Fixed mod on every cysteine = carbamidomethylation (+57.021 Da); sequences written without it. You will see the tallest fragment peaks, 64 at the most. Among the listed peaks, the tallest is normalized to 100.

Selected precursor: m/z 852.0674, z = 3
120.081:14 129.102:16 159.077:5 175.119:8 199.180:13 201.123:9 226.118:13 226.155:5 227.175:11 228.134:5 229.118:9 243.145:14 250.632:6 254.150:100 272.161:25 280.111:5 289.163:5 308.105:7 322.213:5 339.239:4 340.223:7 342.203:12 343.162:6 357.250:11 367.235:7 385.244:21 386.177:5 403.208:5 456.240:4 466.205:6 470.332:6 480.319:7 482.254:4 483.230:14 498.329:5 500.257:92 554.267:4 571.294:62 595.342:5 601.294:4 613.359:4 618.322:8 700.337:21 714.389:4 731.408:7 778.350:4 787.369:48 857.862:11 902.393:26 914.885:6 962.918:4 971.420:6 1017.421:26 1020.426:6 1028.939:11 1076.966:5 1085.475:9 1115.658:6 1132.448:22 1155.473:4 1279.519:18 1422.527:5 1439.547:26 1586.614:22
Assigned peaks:
  120.081 immonium F
  159.077 b2
  175.119 y1
  199.180 int. LL-CO
  201.123 int. LD-CO
  227.175 int. LL
  228.134 int. LN
  229.118 int. LD
  243.145 int. NK
  250.632 y4(2+)
  254.150 b3-H2O
  272.161 b3
  280.111 int. FC-CO
  289.163 y2
  308.105 int. FC
  342.203 int. LLD
  343.162 int. DLN
  357.250 a4
  367.235 b4-H2O
  385.244 b4
  386.177 y3-NH3
  403.208 y3
  470.332 a5
  480.319 b5-H2O
  483.230 y4-NH3
  498.329 b5
  500.257 y4
  554.267 y5-NH3
  571.294 y5
  595.342 b6-H2O
  613.359 b6
  700.337 y6
  787.369 y7
  857.862 y14(2+)
  902.393 y8
  914.885 y15(2+)
  962.918 y16-NH3(2+)
  971.420 y16(2+)
  1017.421 y9
  1020.426 y17-NH3(2+)
  1028.939 y17(2+)
  1076.966 y18-NH3(2+)
  1085.475 y18(2+)
  1115.658 b10
  1132.448 y10
  1279.519 y11
  1422.527 y12-NH3
  1439.547 y12
  1586.614 y13
Interpretation: GTLLLDLNKFCFDDDSEAPNNR - 99%
Chemical formula: C109H168N30O39S; Precursor error: -0.1 ppm; Cleavages seen: 20 of 21; Order not shown by the fragments: G1-T2

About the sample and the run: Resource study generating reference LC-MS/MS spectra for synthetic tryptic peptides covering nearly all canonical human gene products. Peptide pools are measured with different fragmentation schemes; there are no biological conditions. Experimental condition: run type: standard. Precursors were fragmented using HCD. The peptides are synthetic standards.